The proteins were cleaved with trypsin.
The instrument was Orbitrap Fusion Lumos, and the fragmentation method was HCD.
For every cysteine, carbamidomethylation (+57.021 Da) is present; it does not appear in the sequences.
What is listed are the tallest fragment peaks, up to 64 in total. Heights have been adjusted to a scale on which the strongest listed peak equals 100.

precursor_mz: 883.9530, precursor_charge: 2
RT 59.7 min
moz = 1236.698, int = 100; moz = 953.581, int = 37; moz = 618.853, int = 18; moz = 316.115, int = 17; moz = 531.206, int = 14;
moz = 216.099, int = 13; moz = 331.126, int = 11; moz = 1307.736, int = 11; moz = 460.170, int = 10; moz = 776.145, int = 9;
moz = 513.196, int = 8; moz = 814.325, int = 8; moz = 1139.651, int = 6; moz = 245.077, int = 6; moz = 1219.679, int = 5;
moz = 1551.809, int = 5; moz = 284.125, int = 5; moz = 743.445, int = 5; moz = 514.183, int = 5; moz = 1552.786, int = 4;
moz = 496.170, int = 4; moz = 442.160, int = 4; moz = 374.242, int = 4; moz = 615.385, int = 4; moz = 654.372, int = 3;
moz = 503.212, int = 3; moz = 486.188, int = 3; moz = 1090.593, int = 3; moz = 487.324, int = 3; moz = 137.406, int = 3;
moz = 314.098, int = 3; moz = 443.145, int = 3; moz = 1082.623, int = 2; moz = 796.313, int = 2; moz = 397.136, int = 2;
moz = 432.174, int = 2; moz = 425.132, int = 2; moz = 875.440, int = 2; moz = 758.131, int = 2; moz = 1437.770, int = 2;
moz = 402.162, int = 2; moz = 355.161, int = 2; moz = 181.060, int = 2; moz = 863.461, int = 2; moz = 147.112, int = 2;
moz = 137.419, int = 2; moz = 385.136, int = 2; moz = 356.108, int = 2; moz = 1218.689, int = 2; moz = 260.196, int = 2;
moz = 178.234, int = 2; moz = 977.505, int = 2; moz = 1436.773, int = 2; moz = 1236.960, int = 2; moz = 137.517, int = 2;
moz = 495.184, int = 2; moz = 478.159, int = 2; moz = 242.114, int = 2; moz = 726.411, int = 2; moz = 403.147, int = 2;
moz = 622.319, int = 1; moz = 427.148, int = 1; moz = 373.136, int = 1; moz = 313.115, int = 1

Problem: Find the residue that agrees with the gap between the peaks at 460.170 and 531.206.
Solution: Spacing 71.036 -> alanine (A), residue mass 71.037.

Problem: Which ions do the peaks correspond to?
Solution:
| m/z | ion |
|---|---|
| 147.112 | y1 |
| 216.099 | b2 |
| 245.077 | internal DE |
| 260.196 | y2 |
| 284.125 | internal PGE |
| 313.115 | b3-H2O |
| 314.098 | b3-NH3 |
| 316.115 | internal DEA |
| 331.126 | b3 |
| 355.161 | internal EAPG |
| 373.136 | internal QDE |
| 374.242 | y3 |
| 432.174 | a4 |
| 442.160 | b4-H2O |
| 443.145 | b4-NH3 |
| 460.170 | b4 |
| 487.324 | y4 |
| 503.212 | a5 |
| 513.196 | b5-H2O |
| 514.183 | b5-NH3 |
| 531.206 | b5 |
| 615.385 | y5 |
| 618.853 | y11++ |
| 622.319 | internal PGEPIQ |
| 654.372 | y12++ |
| 726.411 | y6-NH3 |
| 743.445 | y6 |
| 796.313 | b8-H2O |
| 814.325 | b8 |
| 875.440 | precursor-NH3++ |
| 953.581 | y8 |
| 1082.623 | y9 |
| 1139.651 | y10 |
| 1218.689 | y11-H2O |
| 1219.679 | y11-NH3 |
| 1236.698 | y11 |
| 1307.736 | y12 |
| 1436.773 | y13 |
| 1437.770 | y13 isotope |
| 1551.809 | y14 |

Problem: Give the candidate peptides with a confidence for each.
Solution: SQDEAPGEPIQQLNLK
Confidence: confident, 99%

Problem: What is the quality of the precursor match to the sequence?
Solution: That is an error of +3.8 ppm, since the calculated m/z is 883.9496.

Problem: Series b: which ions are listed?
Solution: b2, b3, b4, b5 and b8.

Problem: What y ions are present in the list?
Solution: y1, y2, y3, y4, y5, y6, y8, y9, y10, y11, y12, y13 and y14.